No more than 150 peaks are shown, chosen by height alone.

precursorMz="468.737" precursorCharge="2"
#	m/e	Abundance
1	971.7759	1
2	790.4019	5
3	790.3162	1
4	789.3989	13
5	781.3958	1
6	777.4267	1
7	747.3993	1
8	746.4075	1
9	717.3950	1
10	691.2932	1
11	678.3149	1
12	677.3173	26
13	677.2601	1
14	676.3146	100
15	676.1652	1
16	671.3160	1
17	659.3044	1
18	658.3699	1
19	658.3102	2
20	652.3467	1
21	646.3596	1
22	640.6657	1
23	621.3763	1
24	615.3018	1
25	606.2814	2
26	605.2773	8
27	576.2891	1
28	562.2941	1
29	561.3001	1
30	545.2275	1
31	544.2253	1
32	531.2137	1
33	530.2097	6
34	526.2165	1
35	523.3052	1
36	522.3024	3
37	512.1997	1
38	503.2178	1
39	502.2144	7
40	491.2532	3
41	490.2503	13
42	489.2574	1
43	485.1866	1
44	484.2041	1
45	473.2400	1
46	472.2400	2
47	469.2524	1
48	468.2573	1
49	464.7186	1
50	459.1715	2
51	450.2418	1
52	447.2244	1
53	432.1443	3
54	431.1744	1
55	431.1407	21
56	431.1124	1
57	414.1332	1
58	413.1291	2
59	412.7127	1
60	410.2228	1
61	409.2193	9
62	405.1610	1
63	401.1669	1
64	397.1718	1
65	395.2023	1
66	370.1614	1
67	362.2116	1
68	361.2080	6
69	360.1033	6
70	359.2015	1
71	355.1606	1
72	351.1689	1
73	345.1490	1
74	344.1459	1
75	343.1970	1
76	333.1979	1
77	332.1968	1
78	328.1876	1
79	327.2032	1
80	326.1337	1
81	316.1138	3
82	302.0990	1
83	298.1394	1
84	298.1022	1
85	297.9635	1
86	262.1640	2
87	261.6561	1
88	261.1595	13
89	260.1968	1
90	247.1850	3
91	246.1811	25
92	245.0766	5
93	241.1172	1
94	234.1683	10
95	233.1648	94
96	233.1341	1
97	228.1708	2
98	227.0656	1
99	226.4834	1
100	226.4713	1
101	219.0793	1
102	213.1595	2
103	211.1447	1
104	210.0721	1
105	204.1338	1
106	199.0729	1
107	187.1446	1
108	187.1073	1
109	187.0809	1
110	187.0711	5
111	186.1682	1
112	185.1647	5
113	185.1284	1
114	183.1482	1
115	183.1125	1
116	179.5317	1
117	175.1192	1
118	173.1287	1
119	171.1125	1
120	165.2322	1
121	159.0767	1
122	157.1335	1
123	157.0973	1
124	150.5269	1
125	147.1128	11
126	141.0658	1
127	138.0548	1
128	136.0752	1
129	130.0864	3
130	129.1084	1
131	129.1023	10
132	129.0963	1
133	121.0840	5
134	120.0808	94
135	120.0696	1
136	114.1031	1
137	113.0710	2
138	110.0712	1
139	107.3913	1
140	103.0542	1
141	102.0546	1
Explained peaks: 147.1128 y1 +K, 246.1811 y2 +V, 361.2080 y3 +D, 490.2503 y4 +E, 605.2773 y5 +D, 676.3146 y6 +A, 789.3989 y7 +I, 395.2023 y7++, 261.1595 b2 +FI, 332.1968 b3 +A, 447.2244 b4 +D, 691.2932 b6 +ED, 129.1023 y1-H2O, 130.0864 y1-NH3, 228.1708 y2-H2O, 343.1970 y3-H2O, 472.2400 y4-H2O, 658.3102 y6-H2O, 233.1648 a2, 157.1335 internal IA-CO, 159.0767 internal AD-CO, 185.1284 internal IA, 187.0711 internal AD, 227.0656 internal DE-H2O, 245.0766 internal DE, 298.1022 internal ADE-H2O, 316.1138 internal ADE, 326.1337 internal EDV-H2O, 344.1459 internal EDV, 360.1033 internal DED, 431.1407 internal ADED, 459.1715 internal DEDV, 102.0546 imm(E), 120.0808 imm(F), 121.0840 imm(F) 13C, 234.1683 a2 13C, 247.1850 y2 13C, 262.1640 b2 13C, 345.1490 internal EDV 13C, 362.2116 y3 13C, 432.1443 internal ADED 13C, 473.2400 y4-H2O 13C, 491.2532 y4 13C, 606.2814 y5 13C, 677.3173 y6 13C, 678.3149 y6 13C2, 790.4019 y7 13C
Top candidate: FIADEDVK (prob. 99%)
Molecular formula: C42H65N9O15; Theoretical neutral mass: 935.4600 Da; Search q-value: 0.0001; Protein match: Glutamine synthetase (glnA, D6AXW4); Position in protein: 11-18; Taxon: Streptomyces albidoflavus; Observed mass: 935.459 Da; Order not shown by the fragments: none

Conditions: Protease: trypsin. Recorded with HCD fragmentation (instrument: Orbitrap Exploris 480).